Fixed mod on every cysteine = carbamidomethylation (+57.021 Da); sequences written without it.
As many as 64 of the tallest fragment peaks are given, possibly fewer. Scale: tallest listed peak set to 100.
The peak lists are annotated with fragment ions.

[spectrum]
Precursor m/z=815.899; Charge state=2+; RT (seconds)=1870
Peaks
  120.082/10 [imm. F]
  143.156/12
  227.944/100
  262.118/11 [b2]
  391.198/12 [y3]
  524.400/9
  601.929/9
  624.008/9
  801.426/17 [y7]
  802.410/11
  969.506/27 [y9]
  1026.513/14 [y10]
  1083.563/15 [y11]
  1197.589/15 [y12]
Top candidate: FNTANGGPAPEAITDR
Confidence: 0.90
Next best: none
Modifications: none
Monoisotopic mass: 1629.7747 Da
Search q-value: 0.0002

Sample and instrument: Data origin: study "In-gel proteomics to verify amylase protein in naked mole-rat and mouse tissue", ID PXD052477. Organisms in this study: Mus musculus and Heterocephalus glaber. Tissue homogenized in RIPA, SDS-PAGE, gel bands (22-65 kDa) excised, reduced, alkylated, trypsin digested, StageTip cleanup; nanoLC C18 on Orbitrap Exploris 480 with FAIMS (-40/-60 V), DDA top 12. Protease used: trypsin. The fragmentation method was HCD, and the measurements were made on Orbitrap Exploris 480.